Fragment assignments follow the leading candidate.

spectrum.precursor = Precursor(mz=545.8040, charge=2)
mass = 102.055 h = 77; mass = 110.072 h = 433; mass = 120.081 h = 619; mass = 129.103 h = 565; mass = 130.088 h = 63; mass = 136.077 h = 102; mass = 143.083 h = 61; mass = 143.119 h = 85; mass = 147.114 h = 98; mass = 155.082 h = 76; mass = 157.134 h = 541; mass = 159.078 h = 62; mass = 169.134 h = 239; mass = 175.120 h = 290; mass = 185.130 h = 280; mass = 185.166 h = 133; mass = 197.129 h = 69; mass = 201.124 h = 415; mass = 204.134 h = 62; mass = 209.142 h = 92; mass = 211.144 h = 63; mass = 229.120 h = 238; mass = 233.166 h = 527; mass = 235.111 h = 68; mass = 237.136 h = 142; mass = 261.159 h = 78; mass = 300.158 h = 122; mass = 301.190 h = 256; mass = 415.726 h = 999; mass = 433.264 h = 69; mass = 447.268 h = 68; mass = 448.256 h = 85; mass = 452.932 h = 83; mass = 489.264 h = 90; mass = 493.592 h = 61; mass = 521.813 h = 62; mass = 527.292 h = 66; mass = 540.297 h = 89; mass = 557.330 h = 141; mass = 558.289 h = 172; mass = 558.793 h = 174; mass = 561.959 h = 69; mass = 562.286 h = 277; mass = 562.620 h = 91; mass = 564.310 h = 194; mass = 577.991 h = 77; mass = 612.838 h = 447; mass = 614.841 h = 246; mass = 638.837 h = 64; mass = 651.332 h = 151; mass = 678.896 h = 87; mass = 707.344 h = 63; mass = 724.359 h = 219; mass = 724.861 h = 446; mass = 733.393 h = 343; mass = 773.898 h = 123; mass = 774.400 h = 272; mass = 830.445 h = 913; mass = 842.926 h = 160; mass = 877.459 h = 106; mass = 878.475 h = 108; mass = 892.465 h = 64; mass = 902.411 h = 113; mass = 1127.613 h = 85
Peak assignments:
  147.114 y1 +K
  301.190 y3 +GP
  448.256 y4 +F
  733.393 y7 +GEV
  830.445 y8 +P
  415.726 y8^2
  489.264 y9^2 +F
  261.159 b2 +IF
  129.103 y1-18
  130.088 y1-17
  233.166 a2
  102.055 Imm-E
  120.081 Imm-F
Assignment: IFPGEVFGPK
Confidence: 99%
Alternative assignments: none
Mods: none
Calculated monoisotopic mass: 1089.5859 Da
Precursor error: +6.9 ppm
Bonds covered: 6 of 9
Species: Acididesulfobacillus acetoxydans
Observed mass: 1089.593 Da
Residues whose order the peaks leave open: G4-V6, G8-P9

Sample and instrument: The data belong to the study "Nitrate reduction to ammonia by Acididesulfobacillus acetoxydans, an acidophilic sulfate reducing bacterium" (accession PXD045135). Species sampled: Acididesulfobacillus acetoxydans. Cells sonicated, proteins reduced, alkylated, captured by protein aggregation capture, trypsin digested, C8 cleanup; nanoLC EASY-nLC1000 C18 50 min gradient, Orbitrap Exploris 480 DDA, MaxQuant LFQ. Experimental condition: strain: DSM 29876; material: cells; medium: anoxic basal medium with glycerol and yeast extract; time: mid-exponential phase; treatment: nitrate as electron acceptor (20 mM nitrate). Enzyme used for proteolysis: trypsin. Fragmentation: HCD; instrument: Orbitrap Exploris 480.